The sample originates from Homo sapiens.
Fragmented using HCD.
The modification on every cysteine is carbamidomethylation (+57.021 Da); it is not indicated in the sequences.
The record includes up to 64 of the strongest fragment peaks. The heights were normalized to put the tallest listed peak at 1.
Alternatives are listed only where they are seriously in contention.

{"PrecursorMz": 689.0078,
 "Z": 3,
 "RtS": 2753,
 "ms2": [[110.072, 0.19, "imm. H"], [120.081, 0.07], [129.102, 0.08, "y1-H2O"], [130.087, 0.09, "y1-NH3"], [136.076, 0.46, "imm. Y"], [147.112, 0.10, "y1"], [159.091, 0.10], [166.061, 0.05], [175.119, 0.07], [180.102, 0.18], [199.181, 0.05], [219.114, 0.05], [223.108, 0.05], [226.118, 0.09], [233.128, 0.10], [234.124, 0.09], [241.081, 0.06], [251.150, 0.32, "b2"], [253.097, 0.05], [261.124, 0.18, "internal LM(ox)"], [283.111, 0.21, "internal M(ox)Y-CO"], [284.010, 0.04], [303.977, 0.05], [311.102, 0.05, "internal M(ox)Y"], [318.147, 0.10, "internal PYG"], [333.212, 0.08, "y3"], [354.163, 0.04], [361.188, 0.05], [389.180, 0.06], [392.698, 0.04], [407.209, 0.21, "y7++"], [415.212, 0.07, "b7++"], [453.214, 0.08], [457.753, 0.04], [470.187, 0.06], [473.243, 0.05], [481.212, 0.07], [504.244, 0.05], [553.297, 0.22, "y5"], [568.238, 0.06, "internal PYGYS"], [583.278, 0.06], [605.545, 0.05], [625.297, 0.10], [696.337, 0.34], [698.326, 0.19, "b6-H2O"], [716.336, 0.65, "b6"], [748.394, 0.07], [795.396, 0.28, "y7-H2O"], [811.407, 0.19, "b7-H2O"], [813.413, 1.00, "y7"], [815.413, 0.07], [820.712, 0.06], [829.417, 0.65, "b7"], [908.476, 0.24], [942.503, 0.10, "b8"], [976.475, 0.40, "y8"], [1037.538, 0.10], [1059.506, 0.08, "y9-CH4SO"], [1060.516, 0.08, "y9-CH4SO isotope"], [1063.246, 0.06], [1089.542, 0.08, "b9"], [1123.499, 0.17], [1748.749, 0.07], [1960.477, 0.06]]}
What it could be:
1) LHSYSQLLM(ox)YPYGYSVK: very high, 99%
PTMs: oxidation on M9 | Theoretical neutral mass: 2064.0026 Da | Bond coverage: 9 of 16 | From protein: Carboxypeptidase A4 (CPA4, Q9UI42) | Location: 307-323